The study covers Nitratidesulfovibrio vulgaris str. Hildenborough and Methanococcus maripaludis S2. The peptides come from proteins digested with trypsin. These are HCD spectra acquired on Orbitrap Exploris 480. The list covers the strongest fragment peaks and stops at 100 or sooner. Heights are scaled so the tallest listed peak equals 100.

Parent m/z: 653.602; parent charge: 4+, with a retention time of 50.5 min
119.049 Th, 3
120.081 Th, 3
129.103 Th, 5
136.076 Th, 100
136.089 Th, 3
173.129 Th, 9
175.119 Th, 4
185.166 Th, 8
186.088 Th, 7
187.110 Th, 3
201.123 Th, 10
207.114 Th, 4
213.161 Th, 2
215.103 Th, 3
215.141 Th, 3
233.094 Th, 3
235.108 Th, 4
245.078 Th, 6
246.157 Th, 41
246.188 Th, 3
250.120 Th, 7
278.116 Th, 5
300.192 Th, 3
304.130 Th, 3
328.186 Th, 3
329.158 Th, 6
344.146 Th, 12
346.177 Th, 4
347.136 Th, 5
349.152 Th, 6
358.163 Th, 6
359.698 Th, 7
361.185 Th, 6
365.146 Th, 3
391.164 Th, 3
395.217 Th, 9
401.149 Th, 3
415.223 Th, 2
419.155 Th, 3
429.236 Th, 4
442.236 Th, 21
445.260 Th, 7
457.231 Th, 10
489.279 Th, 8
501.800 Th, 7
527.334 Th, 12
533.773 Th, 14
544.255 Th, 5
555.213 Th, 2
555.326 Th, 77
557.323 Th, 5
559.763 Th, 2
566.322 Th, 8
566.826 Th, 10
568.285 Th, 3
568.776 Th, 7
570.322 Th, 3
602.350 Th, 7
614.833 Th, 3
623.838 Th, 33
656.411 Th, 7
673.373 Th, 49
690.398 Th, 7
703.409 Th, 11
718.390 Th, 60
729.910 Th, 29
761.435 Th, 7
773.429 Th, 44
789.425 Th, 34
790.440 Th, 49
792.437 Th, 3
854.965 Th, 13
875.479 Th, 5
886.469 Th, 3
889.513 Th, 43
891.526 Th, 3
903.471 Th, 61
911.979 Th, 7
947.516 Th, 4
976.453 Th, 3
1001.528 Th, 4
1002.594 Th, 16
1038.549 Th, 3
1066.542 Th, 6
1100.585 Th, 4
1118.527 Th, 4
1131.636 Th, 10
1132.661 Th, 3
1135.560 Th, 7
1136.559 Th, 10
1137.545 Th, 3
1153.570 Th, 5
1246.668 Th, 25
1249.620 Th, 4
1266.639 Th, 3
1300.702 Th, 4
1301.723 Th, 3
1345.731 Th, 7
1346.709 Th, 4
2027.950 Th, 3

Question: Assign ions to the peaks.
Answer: [(175.119, "y1+"), (246.157, "y2+"), (361.185, "y3+"), (489.279, "y4+"), (703.409, "y6+"), (790.440, "y7+"), (889.513, "y8+"), (445.260, "y8++"), (1002.594, "y9+"), (501.800, "y9++"), (1131.636, "y10+"), (566.322, "y10++"), (1246.668, "y11+"), (623.838, "y11++"), (1345.731, "y12+"), (673.373, "y12++"), (729.910, "y13++"), (773.429, "y14++"), (854.965, "y15++"), (911.979, "y16++"), (329.158, "b3+"), (442.236, "b4+"), (555.326, "b5+"), (718.390, "b6+"), (359.698, "b6++"), (789.425, "b7+"), (395.217, "b7++"), (903.471, "b8+"), (1066.542, "b9+"), (533.773, "b9++"), (1153.570, "b10+"), (1266.639, "b11+"), (557.323, "y10-H2O++"), (614.833, "y11-H2O++"), (1135.560, "b10-H2O+"), (568.285, "b10-H2O++"), (568.776, "b10-NH3++"), (1249.620, "b11-NH3+"), (527.334, "a5+"), (690.398, "a6+"), (761.435, "a7+"), (875.479, "a8+"), (173.129, "int(SL-CO)"), (185.166, "int(LV-CO)"), (186.088, "int(AN)"), (201.123, "int(SL)"), (207.114, "int(YA-CO)"), (213.161, "int(LV)"), (215.103, "int(VD)"), (215.141, "int(TI)"), (235.108, "int(YA)"), (245.078, "int(DE)"), (250.120, "int(NY-CO)"), (278.116, "int(NY)"), (300.192, "int(SLV)"), (328.186, "int(LVD)"), (344.146, "int(VDE)"), (347.136, "int(NYS-H2O)"), (349.152, "int(YAN)"), (358.163, "int(DEI)"), (365.146, "int(NYS)"), (415.223, "int(SLVD)"), (429.236, "int(EIVS)"), (457.231, "int(LVDE)"), (136.076, "Y immonium"), (566.826, "y10++ isotope"), (1136.559, "b10-H2O+ isotope")]

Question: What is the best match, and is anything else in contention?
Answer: RGDLIYANYSLVDEIVSTIKDAR
Estimated confidence: high, 99%

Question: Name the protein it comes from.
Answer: Archaeal Rqc2 homolog aRqcH (rqcH, Q6LYG3, Methanococcus maripaludis), residues 337 to 359.